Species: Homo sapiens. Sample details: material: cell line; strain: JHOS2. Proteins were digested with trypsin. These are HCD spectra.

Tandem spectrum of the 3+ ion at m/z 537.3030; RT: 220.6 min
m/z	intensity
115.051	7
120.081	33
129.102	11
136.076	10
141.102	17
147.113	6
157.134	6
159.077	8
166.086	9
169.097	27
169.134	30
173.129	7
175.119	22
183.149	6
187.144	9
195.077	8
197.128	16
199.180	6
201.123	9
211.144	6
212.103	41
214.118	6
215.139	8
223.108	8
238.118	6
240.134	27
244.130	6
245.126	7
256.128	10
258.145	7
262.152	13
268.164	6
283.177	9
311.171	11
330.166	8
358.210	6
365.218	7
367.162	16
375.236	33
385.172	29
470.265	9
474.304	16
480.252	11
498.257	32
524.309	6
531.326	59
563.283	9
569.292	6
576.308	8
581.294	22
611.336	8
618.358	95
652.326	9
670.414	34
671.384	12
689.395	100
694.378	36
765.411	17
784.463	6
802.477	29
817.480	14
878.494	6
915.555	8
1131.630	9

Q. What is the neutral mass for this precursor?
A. Result 1608.887 Da; calc: (m/z − 1.00728) × 3.

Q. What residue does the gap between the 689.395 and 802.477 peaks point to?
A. That is a gap of 113.082, so it matches leucine or isoleucine (L/I) (residue mass 113.084).

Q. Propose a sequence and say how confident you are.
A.
1) (+43.01)-APVPASELLASGVLSR	99%

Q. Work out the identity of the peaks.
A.
175.119	y1
262.152	y2
375.236	y3
474.304	y4
531.326	y5
618.358	y6
689.395	y7
802.477	y8
915.555	y9
1131.630	y11
115.051	b1
212.103	b2
311.171	b3
245.126	y2-NH3
358.210	y3-NH3
671.384	y7-H2O
784.463	y8-H2O
283.177	a3
141.102	internal PA-CO
159.077	internal AS
169.097	internal PA
169.134	internal PV-CO
173.129	internal LS-CO
197.128	internal PV
201.123	internal LS
238.118	internal PAS-H2O
244.130	internal SGV
256.128	internal PAS
268.164	internal VPA
330.166	internal SEL
365.218	internal PVPA
385.172	internal PASE
498.257	internal PASEL
581.294	internal PVPASE
611.336	internal PASELL

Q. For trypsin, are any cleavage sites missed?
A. None present.

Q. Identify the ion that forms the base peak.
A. Ion: y7. m/z: 689.395. Corresponds to the last 7 residues (ASGVLSR), charge 1+.

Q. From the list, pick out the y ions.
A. y1, y2, y3, y4, y5, y6, y7, y8, y9 and y11.

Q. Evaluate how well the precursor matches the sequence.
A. Since the calculated m/z is 537.3018, the error works out to +2.3 ppm.